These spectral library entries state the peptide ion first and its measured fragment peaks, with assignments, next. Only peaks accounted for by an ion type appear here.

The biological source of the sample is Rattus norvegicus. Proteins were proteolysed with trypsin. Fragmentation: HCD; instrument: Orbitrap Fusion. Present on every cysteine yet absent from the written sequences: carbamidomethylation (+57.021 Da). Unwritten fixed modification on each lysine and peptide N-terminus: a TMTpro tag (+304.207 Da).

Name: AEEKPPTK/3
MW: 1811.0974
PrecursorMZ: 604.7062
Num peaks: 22
305.214 35 whole tag
348.256 8 a1
373.740 7 y4++
376.252 11 b1
451.320 29 y1
477.300 3 a2
505.294 13 b2
533.823 27 b4++
534.357 3 y2-H2O
552.368 11 y2
582.349 5 b5++
589.891 11 y5++
606.342 2 a3
634.337 16 b3
649.420 25 y3
654.412 5 y6++
681.398 3 b7++
718.932 4 y7++
728.461 2 y4-H2O
746.473 100 y4
1038.644 3 a4
1066.639 5 b4
How sure: 99%

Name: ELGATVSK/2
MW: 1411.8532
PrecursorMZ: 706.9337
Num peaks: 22
305.214 94 whole tag
406.262 40 a1
434.257 92 b1
451.320 100 y1
519.346 18 a2
538.352 80 y2
547.341 33 b2
604.363 34 b3
637.420 26 y3
647.405 10 a4
675.400 32 b4
697.928 20 precursor-H2O++
738.468 20 y4
758.437 13 b5-H2O
776.447 45 b5
809.505 14 y5
857.504 17 b6-H2O
866.526 28 y6
875.516 28 b6
944.536 8 b7-H2O
962.546 27 b7
979.610 28 y7
How sure: 99%

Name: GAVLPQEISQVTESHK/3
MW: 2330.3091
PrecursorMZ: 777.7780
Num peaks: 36
198.124 2 internal PQ-CO
201.124 4 internal IS
216.098 6 internal SQ
225.098 4 internal SH
226.119 21 internal PQ
228.134 3 internal QV
294.693 5 y2++
305.214 20 whole tag
338.209 7 y3++
355.161 41 internal PQE
362.236 8 b1
393.725 3 y4-H2O++
433.273 13 b2
451.320 49 y1
453.254 7 y5++
468.245 10 internal LPQE
502.787 2 y6++
504.346 5 a3
532.341 38 b3
588.379 19 y2
610.333 5 y8++
617.430 4 a4
645.425 100 b4
666.877 3 y9++
675.410 15 y3
772.106 2 precursor-NH3+++
804.452 9 y4
870.536 4 b6
887.488 2 y5-H2O
905.501 20 y5
999.580 11 b7
1004.570 6 y6
1112.663 3 b8
1115.600 3 y7-NH3
1219.660 5 y8
1686.898 2 y12
How sure: 99%

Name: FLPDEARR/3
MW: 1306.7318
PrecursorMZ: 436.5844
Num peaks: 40
120.081 34 Imm-F
157.108 4 y1-H2O
158.092 12 y1-NH3
175.119 100 y1
185.092 5 internal PD-CO
201.632 35 y3++
213.087 8 internal PD
245.077 3 internal DE
257.148 13 y4-H2O++
257.640 9 y4-NH3++
266.153 46 y4++
305.214 31 whole tag
314.193 5 y2-NH3
316.114 3 internal DEA
339.177 4 internal EAR-H2O
342.130 9 internal PDE
357.188 7 internal EAR
363.680 5 y6-NH3++
372.193 23 y6++
385.231 13 y3-NH3
402.257 8 y3
413.167 7 internal PDEA
424.288 30 a1
428.735 6 y7++
452.283 82 b1
513.290 4 y4-H2O
514.273 18 y4-NH3
531.300 13 y4
537.372 5 a2
565.367 18 b2
569.268 18 internal PDEAR
629.300 12 y5-NH3
646.327 4 y5
725.369 7 y6-H2O
726.353 27 y6-NH3
743.379 17 y6
777.449 4 b4
838.448 3 y7-H2O
839.438 7 y7-NH3
856.463 3 y7
How sure: 99%